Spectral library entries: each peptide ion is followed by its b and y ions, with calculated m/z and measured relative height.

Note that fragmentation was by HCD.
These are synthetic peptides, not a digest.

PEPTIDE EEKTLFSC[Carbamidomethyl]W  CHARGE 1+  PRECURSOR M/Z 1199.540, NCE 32
(259.092; 11) b2+
(365.128; 64) y2+
(387.187; 40) b3+
(452.160; 17) y3+
(488.235; 100) b4+
(601.319; 67) b5+
(748.388; 58) b6+
(835.420; 27) b7+
(941.455; 41) y7+
(995.450; 34) b8+

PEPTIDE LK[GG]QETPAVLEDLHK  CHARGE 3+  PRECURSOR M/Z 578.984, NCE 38
(147.113; 23) y1+
(284.172; 77) y2+
(356.229; 15) b2+
(397.256; 29) y3+
(484.288; 20) b3+
(511.287; 12) y9++
(512.283; 29) y4+
(613.330; 12) b4+
(641.325; 55) y5+
(714.378; 49) b5+
(754.409; 100) y6+
(853.478; 45) y7+
(882.468; 33) b7+
(924.515; 34) y8+
(981.536; 13) b8+
(1021.568; 32) y9+

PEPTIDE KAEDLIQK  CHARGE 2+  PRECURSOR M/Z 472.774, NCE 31
(147.113; 100) y1+
(200.139; 8) b2+
(275.171; 31) y2+
(329.182; 10) b3+
(388.255; 10) y3+
(444.209; 15) b4+
(501.340; 15) y4+
(557.293; 36) b5+
(616.366; 15) y5+
(670.377; 41) b6+
(798.436; 15) b7+
(816.446; 82) y7+

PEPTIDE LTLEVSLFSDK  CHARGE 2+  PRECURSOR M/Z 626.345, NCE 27
(147.113; 4) y1+
(215.139; 61) b2+
(262.140; 3) y2+
(328.223; 2) b3+
(349.172; 12) y3+
(457.266; 14) b4+
(496.240; 14) y4+
(519.279; 15) y9++
(556.334; 3) b5+
(569.803; 4) y10++
(609.324; 10) y5+
(696.356; 53) y6+
(795.425; 65) y7+
(924.467; 73) y8+
(1037.551; 100) y9+
(1138.599; 24) y10+

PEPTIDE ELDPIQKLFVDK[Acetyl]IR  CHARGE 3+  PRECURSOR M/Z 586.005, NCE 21
(175.119; 4) y1+
(243.134; 13) b2+
(287.171; 4) y4++
(288.203; 8) y2+
(336.706; 17) y5++
(358.161; 8) b3+
(410.240; 12) y6++
(458.309; 11) y3+
(469.271; 5) b8++
(530.829; 13) y8++
(542.805; 6) b9++
(568.298; 1) b5+
(573.336; 64) y4+
(592.340; 4) b10++
(594.859; 20) y9++
(651.401; 10) y10++
(672.404; 72) y5+
(696.356; 1) b6+
(699.927; 100) y11++
(757.440; 74) y12++
(813.983; 4) y13++
(819.472; 42) y6+
(824.451; 3) b7+
(932.556; 5) y7+
(937.535; 6) b8+
(1060.651; 1) y8+
(1084.604; 3) b9+

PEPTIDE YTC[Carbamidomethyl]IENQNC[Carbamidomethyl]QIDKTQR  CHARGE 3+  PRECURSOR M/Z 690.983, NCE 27
(175.119; 4) y1+
(265.118; 23) b2+
(266.664; 2) y4++
(303.178; 3) y2+
(380.719; 1) y6++
(404.225; 8) y3+
(425.149; 13) b3+
(524.764; 3) y8++
(532.320; 7) y4+
(538.233; 3) b4+
(581.785; 11) y9++
(645.815; 9) y10++
(647.347; 8) y5+
(667.276; 2) b5+
(702.836; 38) y11++
(760.431; 4) y6+
(767.357; 83) y12++
(823.899; 53) y13++
(888.490; 3) y7+
(903.915; 100) y14++
(954.439; 25) y15++
(1048.520; 4) y8+
(1162.563; 4) y9+

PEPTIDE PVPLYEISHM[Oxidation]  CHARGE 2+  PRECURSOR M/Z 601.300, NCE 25
(166.053; 2) y1+
(197.128; 24) b2+
(303.112; 2) y2+
(390.144; 4) y3+
(407.265; 1) b4+
(503.239; 100) y8++
(552.773; 3) y9++
(632.271; 3) y5+
(795.334; 13) y6+
(908.418; 3) y7+
(1005.471; 63) y8+

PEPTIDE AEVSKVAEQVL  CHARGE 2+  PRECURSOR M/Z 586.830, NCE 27
(132.102; 14) y1+
(201.087; 56) b2+
(231.170; 28) y2+
(300.155; 13) b3+
(359.229; 3) y3+
(387.187; 5) b4+
(407.719; 4) b8++
(471.748; 42) b9++
(486.790; 2) y9++
(488.271; 2) y4+
(515.282; 7) b5+
(521.282; 7) b10++
(559.309; 2) y5+
(614.351; 12) b6+
(658.377; 1) y6+
(685.388; 13) b7+
(786.472; 4) y7+
(814.430; 23) b8+
(873.504; 21) y8+
(942.489; 100) b9+
(972.572; 22) y9+
(1041.557; 15) b10+

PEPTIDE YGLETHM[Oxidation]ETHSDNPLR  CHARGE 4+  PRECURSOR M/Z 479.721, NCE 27
(175.119; 4) y1+
(193.132; 2) y3++
(221.092; 9) b2+
(385.256; 6) y3+
(419.712; 3) y7++
(451.539; 4) y11+++
(470.236; 8) y8++
(485.221; 14) y12+++
(499.299; 8) y4+
(528.235; 10) y13+++
(534.757; 1) y9++
(564.266; 12) b5+
(565.930; 25) y14+++
(584.937; 100) y15+++
(608.275; 8) y10++
(614.326; 4) y5+
(676.804; 7) y11++
(701.358; 9) y6+
(727.328; 9) y12++
(791.849; 7) y13++

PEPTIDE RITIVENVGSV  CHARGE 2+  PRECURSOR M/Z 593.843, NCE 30
(118.086; 20) y1+
(205.118; 42) y2+
(262.140; 17) y3+
(270.192; 2) b2+
(292.200; 3) b5++
(356.721; 9) b6++
(361.208; 5) y4+
(371.240; 3) b3+
(413.743; 18) b7++
(463.277; 17) b8++
(475.251; 2) y5+
(484.324; 19) b4+
(491.788; 7) b9++
(535.304; 4) b10++
(583.393; 42) b5+
(604.294; 2) y6+
(712.435; 37) b6+
(826.478; 100) b7+
(925.547; 52) b8+
(982.568; 44) b9+
(1069.600; 11) b10+

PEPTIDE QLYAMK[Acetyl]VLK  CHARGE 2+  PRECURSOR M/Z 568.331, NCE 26
(147.113; 18) y1+
(242.150; 24) b2+
(260.197; 13) y2+
(330.709; 2) y5++
(359.265; 11) y3+
(366.228; 6) y6++
(405.213; 7) b3+
(447.760; 36) y7++
(476.250; 1) b4+
(504.302; 1) y8++
(529.371; 34) y4+
(607.291; 3) b5+
(660.411; 61) y5+
(731.448; 75) y6+
(876.465; 1) b7+
(894.512; 100) y7+
(989.549; 1) b8+
(1007.596; 6) y8+

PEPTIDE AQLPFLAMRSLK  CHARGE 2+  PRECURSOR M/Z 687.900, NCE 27
(147.113; 5) y1+
(200.103; 100) b2+
(313.187; 30) b3+
(503.330; 2) y4+
(531.810; 92) y9++
(588.352; 48) y10++
(634.370; 8) y5+
(652.381; 2) y11++
(670.392; 8) b6+
(705.408; 15) y6+
(818.492; 10) y7+
(965.560; 8) y8+
(1062.613; 95) y9+
(1175.697; 12) y10+
(1228.687; 5) b11+